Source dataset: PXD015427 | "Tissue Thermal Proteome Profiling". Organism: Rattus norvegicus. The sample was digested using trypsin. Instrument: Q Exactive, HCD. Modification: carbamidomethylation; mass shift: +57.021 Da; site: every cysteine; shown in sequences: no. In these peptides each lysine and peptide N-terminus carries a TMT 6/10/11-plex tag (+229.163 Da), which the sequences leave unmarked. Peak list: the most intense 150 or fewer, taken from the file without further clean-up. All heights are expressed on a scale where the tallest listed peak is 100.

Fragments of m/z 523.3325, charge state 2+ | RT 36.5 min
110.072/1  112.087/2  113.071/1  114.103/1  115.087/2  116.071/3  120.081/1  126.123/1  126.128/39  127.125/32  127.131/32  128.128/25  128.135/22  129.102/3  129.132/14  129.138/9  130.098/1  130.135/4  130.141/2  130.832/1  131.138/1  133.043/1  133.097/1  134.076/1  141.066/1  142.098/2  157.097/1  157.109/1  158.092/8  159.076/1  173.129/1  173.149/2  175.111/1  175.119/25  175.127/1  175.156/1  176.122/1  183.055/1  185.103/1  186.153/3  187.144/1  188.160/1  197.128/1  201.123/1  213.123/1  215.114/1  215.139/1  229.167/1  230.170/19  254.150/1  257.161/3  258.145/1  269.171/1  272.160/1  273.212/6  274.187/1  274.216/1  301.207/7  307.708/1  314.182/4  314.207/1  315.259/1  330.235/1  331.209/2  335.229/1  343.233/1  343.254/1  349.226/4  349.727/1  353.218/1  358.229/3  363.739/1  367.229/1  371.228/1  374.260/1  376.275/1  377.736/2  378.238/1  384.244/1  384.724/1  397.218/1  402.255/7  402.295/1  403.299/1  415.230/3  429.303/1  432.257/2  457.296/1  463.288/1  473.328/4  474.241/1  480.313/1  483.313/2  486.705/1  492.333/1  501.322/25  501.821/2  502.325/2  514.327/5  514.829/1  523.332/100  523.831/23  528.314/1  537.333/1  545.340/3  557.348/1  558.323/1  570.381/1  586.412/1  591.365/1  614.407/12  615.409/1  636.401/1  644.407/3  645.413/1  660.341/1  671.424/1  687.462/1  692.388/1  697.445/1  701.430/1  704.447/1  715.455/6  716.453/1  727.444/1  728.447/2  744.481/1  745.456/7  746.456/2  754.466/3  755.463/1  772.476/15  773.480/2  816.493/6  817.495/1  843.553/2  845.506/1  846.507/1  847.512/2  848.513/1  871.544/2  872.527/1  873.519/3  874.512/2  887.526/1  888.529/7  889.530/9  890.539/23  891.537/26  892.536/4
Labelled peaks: 175.119 y1 | 274.187 y2 | 331.209 y3 | 432.257 y4 | 545.340 y5 | 644.407 y6 | 745.456 y7 | 301.207 b1 | 402.255 b2 | 501.322 b3 | 614.407 b4 | 715.455 b5 | 772.476 b6 | 871.544 b7 | 157.109 y1-H2O | 158.092 y1-NH3 | 257.161 y2-NH3 | 314.182 y3-NH3 | 415.230 y4-NH3 | 528.314 y5-NH3 | 727.444 y7-H2O | 384.244 b2-H2O | 483.313 b3-H2O | 697.445 b5-H2O | 754.466 b6-H2O | 273.212 a1 | 374.260 a2 | 473.328 a3 | 586.412 a4 | 687.462 a5 | 744.481 a6 | 843.553 a7 | 514.327 precursor-H2O++ | 523.332 precursor++ | 129.102 internal-GV-CO | 141.066 internal-TG-H2O | 157.097 internal-GV | 159.076 internal-TG | 173.129 internal-TV-CO | 187.144 internal-LT-CO | 197.128 internal-LT-H2O | 201.123 internal-TV | 215.139 internal-LT | 254.150 internal-LTG-H2O | 258.145 internal-TGV | 272.160 internal-LTG | 314.207 internal-TVL | 371.228 internal-VLTG | 112.087 Imm-R-NH3 | 230.170 intact tag | 126.123 reporter ion | 126.128 reporter ion | 127.125 reporter ion | 127.131 reporter ion | 128.128 reporter ion | 128.135 reporter ion | 129.132 reporter ion | 129.138 reporter ion | 130.135 reporter ion | 130.141 reporter ion | 131.138 reporter ion | 176.122 y1 isotope | 274.216 a1 isotope | 502.325 b3 isotope | 514.829 precursor-H2O++ isotope | 523.831 precursor++ isotope | 615.409 b4 isotope | 645.413 y6 isotope | 716.453 b5 isotope | 746.456 y7 isotope | 755.463 b6-H2O isotope | 773.480 b6 isotope
Candidates, best first:
- ATVLTGVR	99%
Molecular formula: C43[13C]4H85N12[15N]O13
Calculated mass: 1044.6494 Da
Precursor error: +1.0 ppm
Explained intensity: 78%
Cleavages seen: 7 of 7
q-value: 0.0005
Source protein: Eukaryotic translation initiation factor 2-alpha kinase 1 (Eif2ak1, Q63185)
Residues: 532-539
Observed mass: 1044.650 Da
Residues whose order the peaks leave open: none